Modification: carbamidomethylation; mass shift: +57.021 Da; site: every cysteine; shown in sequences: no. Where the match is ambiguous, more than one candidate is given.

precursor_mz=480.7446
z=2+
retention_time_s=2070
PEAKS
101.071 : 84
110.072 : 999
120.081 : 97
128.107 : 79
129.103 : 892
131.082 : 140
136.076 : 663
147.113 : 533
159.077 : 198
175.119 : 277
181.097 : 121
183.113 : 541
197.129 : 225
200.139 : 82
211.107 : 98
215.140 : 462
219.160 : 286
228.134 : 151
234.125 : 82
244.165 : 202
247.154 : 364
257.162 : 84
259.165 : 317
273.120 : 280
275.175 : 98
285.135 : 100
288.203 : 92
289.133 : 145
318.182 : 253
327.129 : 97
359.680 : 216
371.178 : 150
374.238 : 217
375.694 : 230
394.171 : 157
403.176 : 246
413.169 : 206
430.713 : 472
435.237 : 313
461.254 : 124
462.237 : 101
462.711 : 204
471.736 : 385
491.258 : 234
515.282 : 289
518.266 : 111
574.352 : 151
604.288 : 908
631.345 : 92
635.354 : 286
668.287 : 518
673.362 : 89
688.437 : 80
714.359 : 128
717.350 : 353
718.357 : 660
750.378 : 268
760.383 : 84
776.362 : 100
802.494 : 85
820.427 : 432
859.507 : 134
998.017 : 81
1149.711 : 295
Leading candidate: (pyro)-QVDSICKK 0.98
Mods: cyclisation to pyroglutamate on the N-terminus | Theoretical neutral mass: 959.4746 Da | Precursor error: +0.0 ppm | Intensity explained: 25% | From protein: Pyruvate dehydrogenase E1 component subunit alpha (Pdha2, Q9W4H4) | Location: 346-353 | Observed mass: 959.475 Da | Order not shown by the fragments: Q1-V2, C6-K7
Peaks accounted for: [(101.071, "imm Q"), (129.103, "y1-H2O"), (147.113, "y1"), (183.113, "a2"), (211.107, "b2"), (318.182, "y5 2+"), (375.694, "y6 2+"), (413.169, "b4"), (435.237, "y3"), (471.736, "parent-H2O 2+"), (635.354, "y5"), (750.378, "y6")]

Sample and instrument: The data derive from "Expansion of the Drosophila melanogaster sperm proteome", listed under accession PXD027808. The material is from Drosophila melanogaster. Sample conditions: strain: w1118; material: sperm from seminal vesicles; time: 7 days old; medium: cornmeal medium. Digestion enzyme: trypsin. Analysis was carried out on Q Exactive.